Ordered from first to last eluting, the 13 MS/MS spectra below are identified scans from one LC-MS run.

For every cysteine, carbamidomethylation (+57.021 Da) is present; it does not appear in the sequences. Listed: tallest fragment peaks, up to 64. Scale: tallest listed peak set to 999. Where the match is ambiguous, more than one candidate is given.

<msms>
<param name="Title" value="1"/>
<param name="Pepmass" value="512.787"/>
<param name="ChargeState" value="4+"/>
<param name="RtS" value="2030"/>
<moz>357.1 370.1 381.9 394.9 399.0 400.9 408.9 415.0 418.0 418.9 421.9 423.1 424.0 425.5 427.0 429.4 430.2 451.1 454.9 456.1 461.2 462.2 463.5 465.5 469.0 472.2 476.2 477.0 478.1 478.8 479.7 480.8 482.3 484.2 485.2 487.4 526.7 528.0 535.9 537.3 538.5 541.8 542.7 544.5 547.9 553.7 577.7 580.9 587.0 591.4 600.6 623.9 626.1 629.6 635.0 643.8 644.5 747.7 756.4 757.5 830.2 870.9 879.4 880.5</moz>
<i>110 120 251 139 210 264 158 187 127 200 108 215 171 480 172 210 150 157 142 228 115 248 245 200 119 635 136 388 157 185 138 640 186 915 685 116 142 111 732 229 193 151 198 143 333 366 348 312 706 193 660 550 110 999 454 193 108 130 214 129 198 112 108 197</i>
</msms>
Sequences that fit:
  DRRSGKKIEESPKFVKSG (firm, 99%)
Mods: none | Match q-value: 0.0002
Annotation: 415.0 = b7^2 | 425.5 = y8^2 | 535.9 = b9^2 | 537.3 = y5 | 600.6 = b10^2 | 629.6 = b16^3 | 643.8 = b11^2 | 756.4 = b13^2 | 830.2 = b14^2

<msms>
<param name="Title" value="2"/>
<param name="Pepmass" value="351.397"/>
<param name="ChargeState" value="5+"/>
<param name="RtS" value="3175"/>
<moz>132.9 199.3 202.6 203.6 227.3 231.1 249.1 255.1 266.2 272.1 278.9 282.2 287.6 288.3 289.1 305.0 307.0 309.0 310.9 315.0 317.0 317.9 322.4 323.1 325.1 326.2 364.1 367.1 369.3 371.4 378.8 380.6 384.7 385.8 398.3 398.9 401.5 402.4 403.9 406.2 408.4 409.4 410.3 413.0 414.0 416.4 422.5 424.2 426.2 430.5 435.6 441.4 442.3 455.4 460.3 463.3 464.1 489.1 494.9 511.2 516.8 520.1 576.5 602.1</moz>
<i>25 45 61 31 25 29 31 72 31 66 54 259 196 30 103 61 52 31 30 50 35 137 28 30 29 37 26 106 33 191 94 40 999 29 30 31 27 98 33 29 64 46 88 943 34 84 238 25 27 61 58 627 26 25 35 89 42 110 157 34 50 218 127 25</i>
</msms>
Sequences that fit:
  DRCGLLLERHAKIAT (firm, 99%)
Mods: only the fixed ones | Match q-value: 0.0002
Annotation: 272.1 = b2 | 384.7 = y10^3 | 422.5 = y11^3 | 441.4 = y12^3 or b11^3 | 463.3 = y8^2 | 489.1 = b4 | 494.9 = y13^3 | 520.1 = y9^2 | 576.5 = y10^2

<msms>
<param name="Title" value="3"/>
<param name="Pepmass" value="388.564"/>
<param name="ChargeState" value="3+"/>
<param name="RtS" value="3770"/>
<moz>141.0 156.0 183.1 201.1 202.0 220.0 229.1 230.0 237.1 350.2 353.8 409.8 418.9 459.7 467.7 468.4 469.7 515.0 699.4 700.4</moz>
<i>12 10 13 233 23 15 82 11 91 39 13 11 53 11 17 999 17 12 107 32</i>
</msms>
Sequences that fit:
  DIVHPAAKTLV (good, 90%)
Mods: none | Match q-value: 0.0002 | From protein: Probable T-complex protein 1 subunit eta (cct7, P87153) | Protein positions: 74-84 | Protein's organism: Schizosaccharomyces pombe
Annotation: 201.1 = a2 | 229.1 = b2 | 418.9 = y8^2 | 468.4 = y9^2 | 699.4 = y7 | 700.4 = y7+i

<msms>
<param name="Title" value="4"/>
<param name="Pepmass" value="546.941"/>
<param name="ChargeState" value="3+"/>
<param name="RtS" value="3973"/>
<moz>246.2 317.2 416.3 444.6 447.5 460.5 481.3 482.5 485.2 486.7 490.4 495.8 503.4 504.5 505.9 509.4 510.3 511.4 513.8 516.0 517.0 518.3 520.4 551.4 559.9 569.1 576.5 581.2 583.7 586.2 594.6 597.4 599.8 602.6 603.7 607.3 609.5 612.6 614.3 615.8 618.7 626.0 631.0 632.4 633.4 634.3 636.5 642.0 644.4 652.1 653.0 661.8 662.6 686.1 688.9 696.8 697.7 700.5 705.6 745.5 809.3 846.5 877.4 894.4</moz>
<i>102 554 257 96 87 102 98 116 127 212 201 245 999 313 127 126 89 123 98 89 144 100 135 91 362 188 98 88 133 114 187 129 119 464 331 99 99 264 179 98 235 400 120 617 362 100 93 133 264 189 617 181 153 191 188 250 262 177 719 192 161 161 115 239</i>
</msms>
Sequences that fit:
  DNGSGKSTFLESVAAR (firm, 99%)
Mods: none | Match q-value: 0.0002 | From protein: Uncharacterized ABC transporter ATP-binding protein C16H5.08c (SPBC16H5.08c, O42943) | Protein positions: 109-124 | Protein's organism: Schizosaccharomyces pombe
Annotation: 246.2 = y2 | 317.2 = y3 | 416.3 = y4 | 503.4 = y5 | 504.5 = y5+i | 559.9 = b11-H2O^2 | 569.1 = b11^2 | 612.6 = b12^2 | 632.4 = y6 | 653.0 = b13-H2O^2 | 661.8 = b13^2 | 705.6 = y14^2 | 745.5 = y7 | 894.4 = b9

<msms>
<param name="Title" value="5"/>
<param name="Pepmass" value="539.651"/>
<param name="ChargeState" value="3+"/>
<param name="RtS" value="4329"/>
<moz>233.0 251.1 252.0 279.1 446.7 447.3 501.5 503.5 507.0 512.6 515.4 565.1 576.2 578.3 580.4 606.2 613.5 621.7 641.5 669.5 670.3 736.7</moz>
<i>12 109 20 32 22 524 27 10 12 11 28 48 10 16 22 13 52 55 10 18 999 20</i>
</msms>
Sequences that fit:
  DYPIVGISKVERLK (good, 90%)
Mods: none | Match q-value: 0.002 | From protein: Putative aryl-alcohol dehydrogenase C977.14c (SPAC977.14c, Q9P7U2) | Protein positions: 307-320 | Protein's organism: Schizosaccharomyces pombe
Annotation: 251.1 = a2 | 279.1 = b2 | 447.3 = y12^3 | 501.5 = y13^3 | 515.4 = y9^2 | 565.1 = y10^2 | 621.7 = y11^2 | 670.3 = y12^2

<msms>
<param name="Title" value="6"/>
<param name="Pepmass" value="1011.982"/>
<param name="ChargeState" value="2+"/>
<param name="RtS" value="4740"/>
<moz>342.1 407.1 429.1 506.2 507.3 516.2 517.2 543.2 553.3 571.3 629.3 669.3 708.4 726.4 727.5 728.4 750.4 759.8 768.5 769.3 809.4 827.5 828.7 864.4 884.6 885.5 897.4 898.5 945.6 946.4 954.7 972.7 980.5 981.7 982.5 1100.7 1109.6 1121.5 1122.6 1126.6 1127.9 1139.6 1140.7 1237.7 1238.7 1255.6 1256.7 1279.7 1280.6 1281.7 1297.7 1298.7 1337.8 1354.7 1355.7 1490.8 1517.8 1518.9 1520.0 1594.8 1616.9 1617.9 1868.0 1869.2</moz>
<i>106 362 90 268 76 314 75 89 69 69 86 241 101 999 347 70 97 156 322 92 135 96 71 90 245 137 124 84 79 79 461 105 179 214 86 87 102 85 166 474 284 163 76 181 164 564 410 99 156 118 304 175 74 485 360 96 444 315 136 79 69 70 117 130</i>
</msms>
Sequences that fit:
  DYQVYVEKNGTPISSWH (firm, 99%)
Mods: none | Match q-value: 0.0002 | From protein: Inorganic pyrophosphatase (ppa1, P19117) | Protein positions: 16-32 | Protein's organism: Schizosaccharomyces pombe
Annotation: 342.1 = y2 | 407.1 = b3 | 429.1 = y3 | 506.2 = b4 | 507.3 = b4+i | 516.2 = y4 | 517.2 = y4+i | 629.3 = y5 | 669.3 = b5 | 708.4 = y6-H2O | 726.4 = y6 | 727.5 = y6+i | 750.4 = b6-H2O | 768.5 = b6 | 769.3 = b6+i | 809.4 = y7-H2O or y14^2 | 827.5 = y7 | 884.6 = y8 | 885.5 = y8+i | 897.4 = b7 | 898.5 = b7+i | 945.6 = y16-H2O^2 | 954.7 = y16^2 | 980.5 = y9-H2O | 1109.6 = y10-NH3 | 1121.5 = b9-H2O | 1122.6 = b9-NH3 | 1126.6 = y10 | 1139.6 = b9 | 1140.7 = b9+i | 1237.7 = y11-H2O | 1238.7 = y11-H2O+i | 1255.6 = y11 | 1256.7 = y11+i | 1280.6 = b11-NH3 | 1281.7 = b11-NH3+i | 1297.7 = b11 | 1298.7 = b11+i | 1337.8 = y12-NH3 | 1354.7 = y12 | 1355.7 = y12+i | 1490.8 = b13-NH3 | 1517.8 = y13 | 1518.9 = y13+i | 1594.8 = b14 | 1616.9 = y14 | 1617.9 = y14+i | 1868.0 = b16

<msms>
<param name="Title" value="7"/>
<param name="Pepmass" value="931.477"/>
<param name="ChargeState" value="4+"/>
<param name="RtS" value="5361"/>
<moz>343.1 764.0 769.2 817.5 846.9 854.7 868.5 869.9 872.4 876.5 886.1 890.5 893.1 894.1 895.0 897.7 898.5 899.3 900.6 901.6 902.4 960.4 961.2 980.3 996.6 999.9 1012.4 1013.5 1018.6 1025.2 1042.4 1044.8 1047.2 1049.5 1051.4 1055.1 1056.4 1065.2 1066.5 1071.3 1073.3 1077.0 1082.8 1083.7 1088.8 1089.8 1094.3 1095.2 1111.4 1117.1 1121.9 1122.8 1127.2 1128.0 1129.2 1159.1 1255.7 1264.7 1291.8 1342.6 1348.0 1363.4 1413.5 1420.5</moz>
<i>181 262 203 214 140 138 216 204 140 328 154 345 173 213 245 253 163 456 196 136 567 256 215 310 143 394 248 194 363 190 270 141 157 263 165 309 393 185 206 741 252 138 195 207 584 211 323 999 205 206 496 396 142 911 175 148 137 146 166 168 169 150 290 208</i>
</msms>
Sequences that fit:
  DNIVASKLYRPGSVAYVSKSGGMSNELNNIISHTT (good, 90%)
Mods: none | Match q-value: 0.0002 | From protein: Probable ATP-citrate synthase subunit 1 (SPBC1703.07, Q9P7W3) | Protein positions: 164-198 | Protein's organism: Schizosaccharomyces pombe
Annotation: 343.1 = b3 | 899.3 = y8 | 902.4 = y17^2 | 980.3 = b28^3 | 1018.6 = b29^3 | 1025.2 = b19^2 | 1071.3 = y30^3 | 1077.0 = y20^2 | 1128.0 = y32^3 | 1255.7 = y11 | 1291.8 = b25^2 | 1342.6 = y12

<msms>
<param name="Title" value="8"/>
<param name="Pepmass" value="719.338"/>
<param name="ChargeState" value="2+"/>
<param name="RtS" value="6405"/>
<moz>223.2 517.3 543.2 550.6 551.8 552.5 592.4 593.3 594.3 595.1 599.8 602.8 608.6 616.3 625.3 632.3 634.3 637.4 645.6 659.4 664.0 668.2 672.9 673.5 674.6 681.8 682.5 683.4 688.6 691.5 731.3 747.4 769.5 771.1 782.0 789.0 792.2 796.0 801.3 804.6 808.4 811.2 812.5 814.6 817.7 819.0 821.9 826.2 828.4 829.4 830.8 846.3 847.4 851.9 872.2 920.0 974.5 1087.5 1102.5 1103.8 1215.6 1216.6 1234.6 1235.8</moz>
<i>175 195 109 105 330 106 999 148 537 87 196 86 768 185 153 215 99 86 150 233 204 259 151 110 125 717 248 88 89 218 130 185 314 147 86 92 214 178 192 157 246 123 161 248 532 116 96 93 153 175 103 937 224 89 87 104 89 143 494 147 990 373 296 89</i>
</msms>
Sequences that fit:
  DDCQDLVKQIFG (firm, 99%)
Mods: only the fixed ones | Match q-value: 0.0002 | From protein: Threonine synthase (thrc, Q42598) | Protein positions: 208-219 | Protein's organism: Schizosaccharomyces pombe
Annotation: 223.2 = y2 | 551.8 = b9^2 | 592.4 = y5 | 593.3 = y5+i | 608.6 = b10^2 | 634.3 = b5 | 681.8 = b11^2 | 691.5 = y6 | 747.4 = b6 | 804.6 = y7 | 828.4 = b7-H2O | 829.4 = b7-NH3 | 846.3 = b7 | 847.4 = b7+i | 974.5 = b8 | 1102.5 = b9 | 1215.6 = b10 | 1216.6 = b10+i

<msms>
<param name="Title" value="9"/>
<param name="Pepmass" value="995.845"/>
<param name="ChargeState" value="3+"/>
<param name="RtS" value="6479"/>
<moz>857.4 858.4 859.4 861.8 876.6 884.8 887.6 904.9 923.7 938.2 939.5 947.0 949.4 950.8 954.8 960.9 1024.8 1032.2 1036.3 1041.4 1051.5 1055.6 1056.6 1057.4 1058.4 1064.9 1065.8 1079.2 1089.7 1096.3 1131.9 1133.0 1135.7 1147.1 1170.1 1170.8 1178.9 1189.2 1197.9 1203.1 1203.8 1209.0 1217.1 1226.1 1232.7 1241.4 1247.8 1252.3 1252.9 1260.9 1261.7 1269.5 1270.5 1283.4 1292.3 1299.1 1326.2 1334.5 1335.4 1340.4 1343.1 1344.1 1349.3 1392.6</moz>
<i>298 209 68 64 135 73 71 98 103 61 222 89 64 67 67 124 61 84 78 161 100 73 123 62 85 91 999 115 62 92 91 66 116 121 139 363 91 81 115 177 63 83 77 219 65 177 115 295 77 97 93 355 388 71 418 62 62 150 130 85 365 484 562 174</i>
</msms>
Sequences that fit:
  DSVFGSTTEVAQLKKNYFLPENIISNA (good, 90%)
Mods: none | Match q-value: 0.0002 | From protein: Large ribosomal subunit protein uL4B (rpl401, Q9P784) | Protein positions: 261-287 | Protein's organism: Schizosaccharomyces pombe
Annotation: 857.4 = y8 | 858.4 = y8+i | 1096.3 = y19^2 | 1269.5 = y23^2 | 1343.1 = y24^2 | 1392.6 = y25^2

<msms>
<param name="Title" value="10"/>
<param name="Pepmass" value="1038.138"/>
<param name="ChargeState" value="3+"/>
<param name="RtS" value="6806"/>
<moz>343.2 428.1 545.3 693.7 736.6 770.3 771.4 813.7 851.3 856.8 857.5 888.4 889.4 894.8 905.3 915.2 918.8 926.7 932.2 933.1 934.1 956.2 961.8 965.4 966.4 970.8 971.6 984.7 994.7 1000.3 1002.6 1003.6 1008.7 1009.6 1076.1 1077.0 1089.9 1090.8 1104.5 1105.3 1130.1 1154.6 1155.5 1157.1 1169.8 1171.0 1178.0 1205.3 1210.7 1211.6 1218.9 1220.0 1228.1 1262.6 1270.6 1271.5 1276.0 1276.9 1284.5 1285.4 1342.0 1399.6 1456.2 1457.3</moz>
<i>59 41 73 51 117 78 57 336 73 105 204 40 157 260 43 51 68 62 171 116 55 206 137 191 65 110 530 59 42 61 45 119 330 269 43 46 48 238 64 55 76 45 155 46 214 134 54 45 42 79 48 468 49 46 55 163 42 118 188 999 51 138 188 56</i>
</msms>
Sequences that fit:
  DDVRMMREIEQFYNTHIEEMPMNIA (good, 90%)
Mods: none | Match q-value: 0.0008 | From protein: ATP-dependent RNA helicase eIF4A (tif1, P47943) | Protein positions: 365-389 | Protein's organism: Schizosaccharomyces pombe
Annotation: 545.3 = y5 | 857.5 = b13^2 | 889.4 = b21^3 | 961.8 = y23^3 | 970.8 = b23^3 | 1008.7 = b24^3 | 1089.9 = b17^2 | 1154.6 = b18^2 | 1284.5 = b20^2 | 1285.4 = y11 | 1399.6 = y12

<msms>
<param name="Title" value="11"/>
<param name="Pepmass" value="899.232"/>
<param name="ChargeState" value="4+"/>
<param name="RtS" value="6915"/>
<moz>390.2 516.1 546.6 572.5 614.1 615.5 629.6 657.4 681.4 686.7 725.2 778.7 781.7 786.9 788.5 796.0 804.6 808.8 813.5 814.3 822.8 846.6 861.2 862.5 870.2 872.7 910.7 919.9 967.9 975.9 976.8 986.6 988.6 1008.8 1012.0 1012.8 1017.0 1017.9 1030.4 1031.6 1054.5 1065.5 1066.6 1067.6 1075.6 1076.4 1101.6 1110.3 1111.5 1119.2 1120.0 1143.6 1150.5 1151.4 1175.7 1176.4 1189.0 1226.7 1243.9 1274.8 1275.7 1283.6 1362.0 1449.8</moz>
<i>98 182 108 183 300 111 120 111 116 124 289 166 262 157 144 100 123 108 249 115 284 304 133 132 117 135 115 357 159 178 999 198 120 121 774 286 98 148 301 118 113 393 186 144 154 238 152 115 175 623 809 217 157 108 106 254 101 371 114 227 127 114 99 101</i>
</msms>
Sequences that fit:
  (+42.01)-TEKARTVSDLTISQAIFELSSPFLENKSQKAL (firm, 98%)
Mods: acetylation on the N-terminus | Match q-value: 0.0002 | From protein: 26S proteasome regulatory subunit rpn7 (rpn7, Q10335) | Protein positions: 2-33 | Protein's organism: Schizosaccharomyces pombe
Annotation: 516.1 = b9^2 or y9^2 | 572.5 = b10^2 | 657.4 = y6-NH3 | 681.4 = y12^2 | 781.7 = y14^2 | 786.9 = b14^2 | 788.5 = y7 | 870.2 = b16-H2O^2 | 919.9 = y16^2 | 975.9 = y17^2 | 1012.0 = y18^2 | 1017.0 = b18^2 or b27^3 | 1030.4 = y9 or b9 | 1065.5 = y29^3 | 1075.6 = y19^2 | 1119.2 = y20^2 | 1143.6 = b10 | 1175.7 = y21^2 | 1226.7 = y22^2 or b11-H2O | 1274.8 = y11 | 1275.7 = y11+i

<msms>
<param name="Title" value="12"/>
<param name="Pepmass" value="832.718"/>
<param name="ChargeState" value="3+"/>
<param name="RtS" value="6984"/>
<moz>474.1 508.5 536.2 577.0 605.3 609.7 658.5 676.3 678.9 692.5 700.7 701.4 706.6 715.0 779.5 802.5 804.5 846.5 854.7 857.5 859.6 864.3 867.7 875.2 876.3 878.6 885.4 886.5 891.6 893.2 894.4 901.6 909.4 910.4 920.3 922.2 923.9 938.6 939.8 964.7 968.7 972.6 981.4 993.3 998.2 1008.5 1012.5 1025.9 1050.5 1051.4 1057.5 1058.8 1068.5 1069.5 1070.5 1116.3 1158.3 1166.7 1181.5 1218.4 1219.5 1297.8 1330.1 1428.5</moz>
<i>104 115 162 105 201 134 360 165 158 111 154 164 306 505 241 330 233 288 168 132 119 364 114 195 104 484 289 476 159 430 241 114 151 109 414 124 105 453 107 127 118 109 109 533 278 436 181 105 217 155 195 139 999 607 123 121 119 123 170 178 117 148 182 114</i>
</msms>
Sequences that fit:
  DVSCDTTNPNNPIPIYNVNTTF (good, 90%)
Mods: only the fixed ones | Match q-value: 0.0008 | From protein: Saccharopine dehydrogenase [NAD(+), L-lysine-forming] (lys3, Q09694) | Protein positions: 277-298 | Protein's organism: Schizosaccharomyces pombe
Annotation: 577.0 = b5 | 609.7 = b11^2 | 658.5 = b12^2 | 715.0 = b13^2 | 875.2 = b8-H2O | 893.2 = b8 | 894.4 = b8+i | 901.6 = b16^2 | 1050.5 = y9-H2O | 1051.4 = y9-H2O+i | 1068.5 = y9 | 1069.5 = y9+i | 1181.5 = y10 | 1218.4 = b11 | 1219.5 = b11+i | 1428.5 = b13

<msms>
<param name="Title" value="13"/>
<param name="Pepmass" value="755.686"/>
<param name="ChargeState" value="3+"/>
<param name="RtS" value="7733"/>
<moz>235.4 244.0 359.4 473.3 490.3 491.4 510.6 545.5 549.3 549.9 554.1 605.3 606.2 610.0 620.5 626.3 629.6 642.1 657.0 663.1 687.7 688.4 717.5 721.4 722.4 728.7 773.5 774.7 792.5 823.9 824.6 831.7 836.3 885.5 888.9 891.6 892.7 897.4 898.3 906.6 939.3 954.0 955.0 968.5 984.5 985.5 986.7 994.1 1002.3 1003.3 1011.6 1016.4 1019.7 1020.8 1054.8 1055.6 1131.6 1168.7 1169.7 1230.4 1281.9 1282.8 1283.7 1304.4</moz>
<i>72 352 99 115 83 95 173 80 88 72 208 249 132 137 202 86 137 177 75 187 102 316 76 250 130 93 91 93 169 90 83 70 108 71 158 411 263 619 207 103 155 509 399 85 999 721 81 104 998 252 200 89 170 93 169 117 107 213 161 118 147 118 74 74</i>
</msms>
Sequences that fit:
  DFPLFTAVYNISYEDMDPK (firm, 99%)
Mods: none | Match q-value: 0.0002 | From protein: Glycerol-3-phosphate dehydrogenase [NAD(+)] 1 (gpd1, P21696) | Protein positions: 345-363 | Protein's organism: Schizosaccharomyces pombe
Annotation: 235.4 = a2 | 244.0 = y2 | 359.4 = y3 | 473.3 = b4 | 490.3 = y4 | 549.3 = y9^2 | 605.3 = y5 | 606.2 = y5+i | 620.5 = b5 | 717.5 = y6-NH3 | 721.4 = b6 | 722.4 = b6+i | 792.5 = b7 | 891.6 = b8 | 892.7 = b8+i | 897.4 = y7 | 898.3 = y7+i | 984.5 = y8 | 985.5 = y8+i | 1002.3 = y17^2 | 1011.6 = b17^2 | 1054.8 = b9 | 1055.6 = b9+i | 1168.7 = b10 | 1169.7 = b10+i | 1281.9 = b11 | 1282.8 = b11+i

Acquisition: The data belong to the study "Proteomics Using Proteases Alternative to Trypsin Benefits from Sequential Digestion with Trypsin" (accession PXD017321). The origin of the sample is Schizosaccharomyces pombe OY26. The sample: strain: oy26; material: whole cell lysate; extract: in-gel digest with AspN. Protein cleavage by Asp-N. Fragmentation by CID; spectra measured on LTQ Orbitrap Elite. Fragments were measured at unit resolution, so match them within 0.5 m/z.